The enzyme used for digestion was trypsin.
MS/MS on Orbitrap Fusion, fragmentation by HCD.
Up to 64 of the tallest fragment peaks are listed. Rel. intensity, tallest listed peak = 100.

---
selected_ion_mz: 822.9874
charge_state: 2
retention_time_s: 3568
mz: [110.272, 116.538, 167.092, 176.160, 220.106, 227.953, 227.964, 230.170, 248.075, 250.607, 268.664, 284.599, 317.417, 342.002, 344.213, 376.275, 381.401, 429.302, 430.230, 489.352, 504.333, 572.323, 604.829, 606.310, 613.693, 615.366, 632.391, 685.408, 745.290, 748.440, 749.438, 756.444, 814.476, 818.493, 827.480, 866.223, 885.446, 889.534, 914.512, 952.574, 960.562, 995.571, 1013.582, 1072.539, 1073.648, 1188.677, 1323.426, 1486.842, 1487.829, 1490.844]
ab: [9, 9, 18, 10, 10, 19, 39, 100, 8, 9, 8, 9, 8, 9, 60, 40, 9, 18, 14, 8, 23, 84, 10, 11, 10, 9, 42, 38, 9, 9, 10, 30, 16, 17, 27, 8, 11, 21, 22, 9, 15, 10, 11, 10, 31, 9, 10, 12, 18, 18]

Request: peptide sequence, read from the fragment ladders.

In neutral form, the 2+ precursor at m/z 822.9874 has a mass of 1643.960 Da.

y ladder (C-terminus first), start = water + proton (19.018):
y1 376.275: +357.257 = K(+229.16)
y2 504.333: +128.058 = Q
y3 632.391: +128.058 = Q
y5 818.493: +186.102 = a mass that would fit S + V
y6 889.534: +71.041 = A
y7 960.562: +71.028 = A
y8 1073.648: +113.086 = L/I
y9 1188.677: +115.029 = D
Delta (MH+ - last y): 456.29 = a mass that would fit A + R, or L/I + N, or Q + V, after taking off the terminal +229.16

b series (read from the N-terminus; start 1.007, a proton):
b1 344.213: +343.206 = N with the terminal +229.16
b3 572.323: +228.110 = a mass that would fit D + L/I, or E + V, or M + P
b4 685.408: +113.085 = L/I
b5 756.444: +71.036 = A
b6 827.480: +71.036 = A
b7 914.512: +87.032 = S
b8 1013.582: +99.070 = V
The gap from the last b ion to the whole peptide (MH+, less water) is 613.37, which corresponds to residues not identified by this step

Given the precursor mass, the b ion at 344.213 and the y ion at 1188.677 break bonds that are 113.08 apart: L/I

The matched peptide reads (+229.16)-NIDLAASVQQK(+229.16) and has a calculated mass of 1643.961 Da. The mass differences alone cannot distinguish L from I.

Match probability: 99%
Fragment matches: tag ion = 230.170, b3 = 572.323, b1 = 344.213, y3 = 632.391, y1 = 376.275, b4 = 685.408, y8 = 1073.648, b5 = 756.444, b6 = 827.480, y2 = 504.333, b7 = 914.512, y6 = 889.534, a2 = 429.302, y5 = 818.493, precursor-NH3++ = 814.476, y7 = 960.562, b8 = 1013.582, b8-H2O = 995.571, y3-NH3 = 615.366, y9 = 1188.677